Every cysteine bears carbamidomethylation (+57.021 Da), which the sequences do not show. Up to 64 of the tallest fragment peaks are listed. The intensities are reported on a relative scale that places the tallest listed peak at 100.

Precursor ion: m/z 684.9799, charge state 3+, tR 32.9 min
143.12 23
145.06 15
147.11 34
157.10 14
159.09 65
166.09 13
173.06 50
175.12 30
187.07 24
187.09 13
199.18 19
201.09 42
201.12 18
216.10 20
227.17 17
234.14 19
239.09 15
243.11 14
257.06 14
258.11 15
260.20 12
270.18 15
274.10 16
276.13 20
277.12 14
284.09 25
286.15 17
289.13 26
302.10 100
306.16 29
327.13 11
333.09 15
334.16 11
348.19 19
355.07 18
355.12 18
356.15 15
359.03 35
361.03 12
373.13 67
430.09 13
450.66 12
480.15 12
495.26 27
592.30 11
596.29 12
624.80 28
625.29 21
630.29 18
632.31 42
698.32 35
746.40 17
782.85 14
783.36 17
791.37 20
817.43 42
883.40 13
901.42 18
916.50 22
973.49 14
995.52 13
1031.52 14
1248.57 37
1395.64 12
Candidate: DGEAVWFGCDVGKHFNSK 0.99
Modified residues: only the fixed ones
Formula: C91H129N25O28S
Theoretical neutral mass: 2051.9160 Da
Error: +0.9 ppm
From protein: Bleomycin hydrolase (BLMH, Q13867)
Protein positions: 318-335
Measured neutral mass: 2051.918 Da
Order not shown by the fragments: D1-G2, G8-C9, G12-K13
Assignments: b(3) (302.10) | b(4) (373.13) | imm. W (159.09) | b(2) (173.06) | internal EA (201.09) | y(5) (632.31) | y(7) (817.43) | y(11) (1248.57) | y(12)++ (698.32) | y(1) (147.11) | internal WF-CO (306.16) | y(11)++ (624.80) | y(4) (495.26) | b(3)-H2O (284.09) | internal GE (187.07) | y(8) (916.50) | y(13)++ (791.37) | y(2) (234.14) | y(3) (348.19) | b(4)-H2O (355.12) | internal VW (286.15) | a(3) (274.10) | internal GEA (258.11) | internal GCD (333.09) | a(2) (145.06) | internal VG (157.10) | y(9) (1031.52) | y(13)-NH3++ (782.85) | y(3)-NH3++ (166.09) | internal FGCD (480.15) | y(12) (1395.64) | internal WF (334.16)

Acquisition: The sample under study is from Homo sapiens. Sample conditions: material: lung tissue; clinical group: lung squamous cell carcinoma tumor; method: label-free LC-MS/MS, Q Exactive, basic reversed-phase fractionation; fraction: bRPLC fraction 01. Digestion was done with trypsin. The method of fragmentation was HCD.